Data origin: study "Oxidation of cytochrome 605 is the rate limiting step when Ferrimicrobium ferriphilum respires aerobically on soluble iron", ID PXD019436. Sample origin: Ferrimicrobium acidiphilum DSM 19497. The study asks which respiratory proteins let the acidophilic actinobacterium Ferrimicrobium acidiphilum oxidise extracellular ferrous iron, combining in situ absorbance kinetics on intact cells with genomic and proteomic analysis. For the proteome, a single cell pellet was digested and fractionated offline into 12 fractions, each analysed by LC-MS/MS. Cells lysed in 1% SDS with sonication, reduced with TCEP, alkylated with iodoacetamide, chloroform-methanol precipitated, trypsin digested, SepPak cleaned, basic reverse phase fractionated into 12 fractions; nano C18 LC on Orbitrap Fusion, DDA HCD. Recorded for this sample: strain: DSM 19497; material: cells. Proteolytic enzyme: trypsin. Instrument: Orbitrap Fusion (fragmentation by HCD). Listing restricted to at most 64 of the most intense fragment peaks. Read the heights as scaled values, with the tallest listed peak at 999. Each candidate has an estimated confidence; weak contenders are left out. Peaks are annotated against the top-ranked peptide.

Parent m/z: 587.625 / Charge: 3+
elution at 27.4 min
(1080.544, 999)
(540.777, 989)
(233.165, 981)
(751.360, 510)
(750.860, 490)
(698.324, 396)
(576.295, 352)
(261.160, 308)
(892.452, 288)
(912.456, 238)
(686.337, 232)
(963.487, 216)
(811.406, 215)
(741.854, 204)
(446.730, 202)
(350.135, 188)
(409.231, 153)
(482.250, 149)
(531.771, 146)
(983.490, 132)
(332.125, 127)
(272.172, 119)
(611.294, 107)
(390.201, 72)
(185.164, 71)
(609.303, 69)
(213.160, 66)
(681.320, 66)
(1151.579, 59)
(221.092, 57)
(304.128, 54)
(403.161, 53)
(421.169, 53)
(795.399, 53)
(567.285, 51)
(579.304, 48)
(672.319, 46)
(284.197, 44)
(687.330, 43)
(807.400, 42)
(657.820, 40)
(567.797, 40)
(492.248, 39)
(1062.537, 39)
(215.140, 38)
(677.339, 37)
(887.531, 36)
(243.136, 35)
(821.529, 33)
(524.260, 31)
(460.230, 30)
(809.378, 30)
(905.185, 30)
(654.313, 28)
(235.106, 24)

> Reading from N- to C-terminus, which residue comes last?
Arginine, written R.

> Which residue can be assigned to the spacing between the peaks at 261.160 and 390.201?
That is a gap of 129.041, so it matches glutamate (E) (residue mass 129.043).

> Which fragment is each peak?
1080.544  y10
540.777  y10^2
233.165  a2
751.360  y14^2+i
750.860  y14^2
698.324  y6
576.295  y11^2
261.160  b2
912.456  y8
686.337  y13^2
811.406  y7
741.854  y14-H2O^2
350.135  internal-EGY
409.231  y3
531.771  y10-H2O^2
983.490  y9
332.125  internal-EGY-H2O
272.172  y2
611.294  y5
390.201  b3
681.320  b6
1151.579  y11
221.092  internal-GY
421.169  internal-EGYA
567.285  y11-H2O^2
807.400  y15^2
657.820  y12^2
492.248  y9^2
1062.537  y10-H2O
215.140  internal-TL
677.339  y13-H2O^2
243.136  internal-IE
524.260  y4

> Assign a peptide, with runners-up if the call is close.
- FIEGYAPATLSSDHPR (firm)
Another precursor seems to contribute: VIAPSVGGGFGSK/2 at m/z 588.32, with b2 213.160, b3 284.197, y7 609.303, y9 795.399, y10 892.452, y11 963.487